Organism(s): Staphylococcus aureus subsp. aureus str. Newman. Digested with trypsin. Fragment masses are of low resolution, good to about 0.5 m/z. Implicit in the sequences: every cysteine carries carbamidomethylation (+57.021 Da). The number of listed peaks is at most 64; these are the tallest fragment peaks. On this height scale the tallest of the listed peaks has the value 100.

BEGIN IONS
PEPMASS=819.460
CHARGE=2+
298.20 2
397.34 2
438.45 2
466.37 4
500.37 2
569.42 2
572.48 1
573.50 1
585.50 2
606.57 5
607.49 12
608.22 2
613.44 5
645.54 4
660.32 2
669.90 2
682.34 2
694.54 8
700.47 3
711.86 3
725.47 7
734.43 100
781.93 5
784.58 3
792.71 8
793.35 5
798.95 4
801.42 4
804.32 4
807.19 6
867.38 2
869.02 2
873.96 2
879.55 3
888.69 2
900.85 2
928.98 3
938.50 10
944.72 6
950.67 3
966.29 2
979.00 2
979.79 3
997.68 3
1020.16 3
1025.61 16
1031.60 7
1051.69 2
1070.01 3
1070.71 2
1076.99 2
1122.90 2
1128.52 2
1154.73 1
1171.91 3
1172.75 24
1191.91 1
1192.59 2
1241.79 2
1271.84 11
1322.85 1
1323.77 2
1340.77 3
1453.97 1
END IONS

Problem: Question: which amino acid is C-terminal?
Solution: R, that is, arginine.

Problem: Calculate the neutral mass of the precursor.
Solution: Evaluating 2 × (m/z − 1.00728) gives 1636.905 Da.

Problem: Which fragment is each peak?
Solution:
- y13^2, 734.43
- y10, 1172.75
- y9, 1025.61
- y5, 607.49
- y11, 1271.84
- y8, 938.50
- y6, 694.54
- b10, 1031.60
- y13-H2O^2, 725.47
- b6, 613.44
- b5, 466.37
- b13, 1340.77
- b7, 700.47
- a6, 585.50
- a5, 438.45
- y3, 397.34

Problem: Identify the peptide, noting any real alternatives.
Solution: GIPVVFSDESPIVIR(+10) (0.99)

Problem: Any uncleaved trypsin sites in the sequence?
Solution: The peptide contains none.

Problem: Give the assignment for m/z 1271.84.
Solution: What appears at m/z 1271.84 is y11, namely the last 11 residues (VFSDESPIVIR), charge 1+.

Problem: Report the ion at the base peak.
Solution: Peak at m/z 734.43, assigned y13^2: the last 13 residues (PVVFSDESPIVIR), charge 2+.